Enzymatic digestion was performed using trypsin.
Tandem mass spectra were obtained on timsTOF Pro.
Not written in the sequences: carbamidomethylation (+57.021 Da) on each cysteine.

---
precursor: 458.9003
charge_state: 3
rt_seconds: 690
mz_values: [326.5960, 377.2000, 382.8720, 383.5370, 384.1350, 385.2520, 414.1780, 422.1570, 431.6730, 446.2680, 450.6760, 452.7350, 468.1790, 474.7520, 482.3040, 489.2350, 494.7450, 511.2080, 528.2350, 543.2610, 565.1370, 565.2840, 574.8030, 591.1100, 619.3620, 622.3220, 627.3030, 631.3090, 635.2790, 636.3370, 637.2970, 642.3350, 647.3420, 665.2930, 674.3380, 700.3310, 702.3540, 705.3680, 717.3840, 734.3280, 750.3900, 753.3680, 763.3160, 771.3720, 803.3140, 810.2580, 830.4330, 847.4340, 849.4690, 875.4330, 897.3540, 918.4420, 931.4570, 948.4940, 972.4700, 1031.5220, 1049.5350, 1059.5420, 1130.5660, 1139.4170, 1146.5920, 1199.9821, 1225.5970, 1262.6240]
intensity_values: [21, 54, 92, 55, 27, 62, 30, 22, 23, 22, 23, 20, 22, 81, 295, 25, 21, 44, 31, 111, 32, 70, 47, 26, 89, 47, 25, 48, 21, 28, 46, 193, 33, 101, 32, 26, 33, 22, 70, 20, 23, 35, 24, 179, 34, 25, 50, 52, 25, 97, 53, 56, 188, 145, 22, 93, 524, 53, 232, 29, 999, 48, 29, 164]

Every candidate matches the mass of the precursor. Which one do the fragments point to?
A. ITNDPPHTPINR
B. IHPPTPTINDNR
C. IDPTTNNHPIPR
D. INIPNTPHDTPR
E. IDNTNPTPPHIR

It's C: IDPTTNNHPIPR. Per candidate, the matched b and y ions number 1 for A, 1 for B, 8 for C, 1 for D and 3 for E.

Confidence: very high, 99%
Assigned peaks:
1146.5920 → y10
1049.5350 → y9
482.3040 → y4
931.4570 → y8-NH3
948.4940 → y8
665.2930 → PTTNNH internal
1031.5220 → y9-H2O
619.3620 → y5
474.7520 → y8++
565.2840 → y10-NH3++
385.2520 → y3
631.3090 → y11++
528.2350 → PTTNN internal